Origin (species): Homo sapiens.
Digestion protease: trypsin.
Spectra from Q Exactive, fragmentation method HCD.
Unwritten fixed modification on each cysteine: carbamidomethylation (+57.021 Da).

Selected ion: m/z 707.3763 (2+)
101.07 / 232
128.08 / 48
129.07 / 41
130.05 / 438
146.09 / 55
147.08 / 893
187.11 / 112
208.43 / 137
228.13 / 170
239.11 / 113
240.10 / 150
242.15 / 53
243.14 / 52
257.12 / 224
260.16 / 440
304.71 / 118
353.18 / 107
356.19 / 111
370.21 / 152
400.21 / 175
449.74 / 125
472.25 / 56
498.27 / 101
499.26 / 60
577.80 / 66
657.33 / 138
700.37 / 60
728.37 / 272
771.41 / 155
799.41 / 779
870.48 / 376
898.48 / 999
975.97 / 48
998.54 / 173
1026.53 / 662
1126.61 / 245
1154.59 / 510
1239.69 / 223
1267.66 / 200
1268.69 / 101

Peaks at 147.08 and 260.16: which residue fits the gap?
Delta = 113.08; match: leucine or isoleucine (L/I) (residue mass 113.08).

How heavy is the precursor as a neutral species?
1412.738 Da [(m/z − 1.00728) × 2].

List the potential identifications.
DVTRGQAAVQQLQ, 99%

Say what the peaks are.
- y1, 147.08
- y2, 260.16
- b4, 472.25
- b6, 657.33
- b7, 728.37
- b8, 799.41
- b8^2+, 400.21
- b9, 898.48
- b9^2+, 449.74
- b10, 1026.53
- b11, 1154.59
- b11^2+, 577.80
- y1-H2O, 129.07
- y1-NH3, 130.05
- y2-H2O, 242.15
- y2-NH3, 243.14
- y3-H2O, 370.21
- y4-H2O, 498.27
- y4-NH3, 499.26
- a2, 187.11
- a7, 700.37
- a8, 771.41
- a9, 870.48
- a10, 998.54
- VQ internal, 228.13
- QQ internal, 257.12
- VQQ internal, 356.19
- imm(Q), 101.07

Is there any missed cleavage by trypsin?
The number of missed sites is 1: after R4.

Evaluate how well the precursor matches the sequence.
The theoretical m/z is 707.3759, which gives an error of +0.6 ppm.